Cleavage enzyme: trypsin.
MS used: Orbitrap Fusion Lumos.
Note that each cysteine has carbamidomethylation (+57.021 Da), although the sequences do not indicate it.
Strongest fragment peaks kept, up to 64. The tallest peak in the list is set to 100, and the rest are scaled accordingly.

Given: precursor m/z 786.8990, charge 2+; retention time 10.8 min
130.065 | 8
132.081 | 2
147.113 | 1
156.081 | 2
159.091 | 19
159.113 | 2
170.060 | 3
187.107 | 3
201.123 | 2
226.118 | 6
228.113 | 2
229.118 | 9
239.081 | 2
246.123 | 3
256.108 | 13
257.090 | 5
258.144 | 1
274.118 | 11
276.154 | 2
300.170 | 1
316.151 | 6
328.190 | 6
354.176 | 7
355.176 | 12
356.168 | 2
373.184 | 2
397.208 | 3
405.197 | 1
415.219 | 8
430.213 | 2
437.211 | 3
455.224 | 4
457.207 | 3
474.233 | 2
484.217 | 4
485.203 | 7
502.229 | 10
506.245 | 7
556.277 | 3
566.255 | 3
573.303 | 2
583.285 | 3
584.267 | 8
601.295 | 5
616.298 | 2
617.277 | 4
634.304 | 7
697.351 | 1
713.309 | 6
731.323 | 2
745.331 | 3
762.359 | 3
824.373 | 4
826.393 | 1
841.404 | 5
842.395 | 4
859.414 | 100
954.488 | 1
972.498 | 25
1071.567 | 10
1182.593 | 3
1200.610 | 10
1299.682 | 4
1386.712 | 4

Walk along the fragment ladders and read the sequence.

Precursor (2+) at m/z 786.8990: neutral mass 1571.783 Da.

y ladder, starting at 19.018 for water plus a proton, read from the C-terminus:
y1 147.113: +128.095 = K
y2 276.154: +129.041 = E
y3 405.197: +129.043 = E
y4 506.245: +101.048 = T
y5 634.304: +128.059 = Q
y6 762.359: +128.055 = Q
y7 859.414: +97.055 = P
y8 972.498: +113.084 = L/I
y9 1071.567: +99.069 = V
y10 1200.610: +129.043 = E
y11 1299.682: +99.072 = V
y12 1386.712: +87.030 = S
The last y ion falls 186.08 short of MH+, which corresponds to W

From the N-terminus, the b series, with one proton (1.007) as its origin:
b2 274.118: +273.111 = a gap (could be C(+57.02) + L/I, or S + W, in either order)
b3 373.184: +99.066 = V
b4 502.229: +129.045 = E
b5 601.295: +99.066 = V

Assigned peptide WSVEVIPQQTEEK, theoretical mass 1571.783 Da. The masses do not tell L from I, so that choice is not read from the ladders.

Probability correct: 0.99
Identified fragments: 859.414 y7 | 972.498 y8 | 159.091 immonium W | 256.108 b2-H2O | 355.176 b3-H2O | 274.118 b2 | 1071.567 y9 | 502.229 b4 | 1200.610 y10 | 229.118 internal VE | 584.267 internal PQQTE | 415.219 internal SVEV | 354.176 internal PQQ | 506.245 y4 | 634.304 y5 | 316.151 internal SVE | 713.309 internal PQQTEE | 226.118 internal PQ | 841.404 y7-H2O | 601.295 b5 | 617.277 y5-NH3 | 484.217 b4-H2O | 455.224 internal PQQT | 1299.682 y11 | 842.395 y7-NH3 | 1386.712 y12 | 187.107 internal SV | 246.123 a2 | 762.359 y6 | 745.331 y6-NH3 | 583.285 b5-H2O | 1182.593 y10-H2O | 616.298 y5-H2O | 573.303 a5 | 373.184 b3 | 276.154 y2 | 430.213 y7 2+ | 474.233 a4 | 201.123 internal VE-CO | 159.113 internal SV-CO | 954.488 y8-H2O | 258.144 y2-H2O | 147.113 y1 | 405.197 y3